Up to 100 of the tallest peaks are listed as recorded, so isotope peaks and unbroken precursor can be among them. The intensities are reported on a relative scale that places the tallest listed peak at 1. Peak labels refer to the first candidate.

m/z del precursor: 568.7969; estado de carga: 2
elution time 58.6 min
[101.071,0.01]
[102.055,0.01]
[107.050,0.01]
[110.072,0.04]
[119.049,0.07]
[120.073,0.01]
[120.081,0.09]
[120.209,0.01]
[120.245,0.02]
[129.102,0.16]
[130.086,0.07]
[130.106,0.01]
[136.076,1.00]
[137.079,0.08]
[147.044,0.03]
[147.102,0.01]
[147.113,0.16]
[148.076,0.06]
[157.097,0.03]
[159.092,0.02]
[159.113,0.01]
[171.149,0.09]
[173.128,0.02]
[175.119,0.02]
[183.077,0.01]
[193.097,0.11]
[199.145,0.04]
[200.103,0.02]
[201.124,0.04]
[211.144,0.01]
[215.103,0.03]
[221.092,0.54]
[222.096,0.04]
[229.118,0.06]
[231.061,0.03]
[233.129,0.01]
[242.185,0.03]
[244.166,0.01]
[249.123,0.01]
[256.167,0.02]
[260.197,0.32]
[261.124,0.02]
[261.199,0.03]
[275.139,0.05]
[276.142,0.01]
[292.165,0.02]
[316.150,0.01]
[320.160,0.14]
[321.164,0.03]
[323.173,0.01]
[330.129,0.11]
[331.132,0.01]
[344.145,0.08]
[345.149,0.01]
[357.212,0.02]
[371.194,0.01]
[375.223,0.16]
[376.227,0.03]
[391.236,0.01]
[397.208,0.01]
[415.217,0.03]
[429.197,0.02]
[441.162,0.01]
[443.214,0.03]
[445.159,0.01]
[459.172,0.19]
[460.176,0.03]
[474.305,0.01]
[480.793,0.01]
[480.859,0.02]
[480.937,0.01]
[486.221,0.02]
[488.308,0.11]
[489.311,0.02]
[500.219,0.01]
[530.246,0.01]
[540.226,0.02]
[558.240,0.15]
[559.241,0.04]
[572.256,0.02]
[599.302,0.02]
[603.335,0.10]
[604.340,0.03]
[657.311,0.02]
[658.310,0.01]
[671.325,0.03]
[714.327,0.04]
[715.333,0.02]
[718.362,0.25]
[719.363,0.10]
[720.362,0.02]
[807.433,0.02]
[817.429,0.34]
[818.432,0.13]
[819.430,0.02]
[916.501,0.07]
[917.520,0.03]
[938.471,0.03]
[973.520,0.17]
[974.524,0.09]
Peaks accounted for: 147.113 y1 +K, 260.197 y2 +I, 375.223 y3 +D, 488.308 y4 +I, 603.335 y5 +D, 718.362 y6 +D, 817.429 y7 +V, 916.501 y8 +V, 973.520 y9 +G, 221.092 b2 +YG, 320.160 b3 +V, 129.102 y1-H2O, 130.086 y1-NH3, 242.185 y2-H2O, 357.212 y3-H2O, 193.097 a2, 292.165 a3, 157.097 GV internal, 171.149 VV-CO internal, 199.145 VV internal, 201.124 DI-CO internal, 215.103 VD internal, 229.118 DI internal, 231.061 DD internal, 256.167 GVV internal, 330.129 VDD internal, 344.145 DDI internal, 371.194 GVVD internal, 429.197 VVDD internal, 443.214 VDDI internal, 459.172 DDID internal, 136.076 immonium Y, 130.106 y1-H2O 13C, 137.079 immonium Y 13C, 222.096 b2 13C, 261.199 y2 13C, 321.164 b3 13C, 331.132 VDD internal 13C, 345.149 DDI internal 13C, 376.227 y3 13C, 460.176 DDID internal 13C, 489.311 y4 13C, 604.340 y5 13C, 719.363 y6 13C, 720.362 y6 13C2, 818.432 y7 13C, 819.430 y7 13C2, 974.524 y9 13C
Peptide call: YGVVDDIDIK, 99%
PTMs: none | Calculated mass: 1135.5761 Da | Precursor mass error: +2.8 ppm | Share of listed intensity explained: 81% | Source protein: RNA-binding protein spenito (nito, Q7KMJ6) | Location: 337-346 | Species: Drosophila melanogaster | Neutral mass: 1135.579 Da | Residues the ladder does not order: none

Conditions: Species sampled: Drosophila melanogaster. Digestion enzyme: trypsin. The instrument in this experiment was Q Exactive; ions were fragmented by HCD.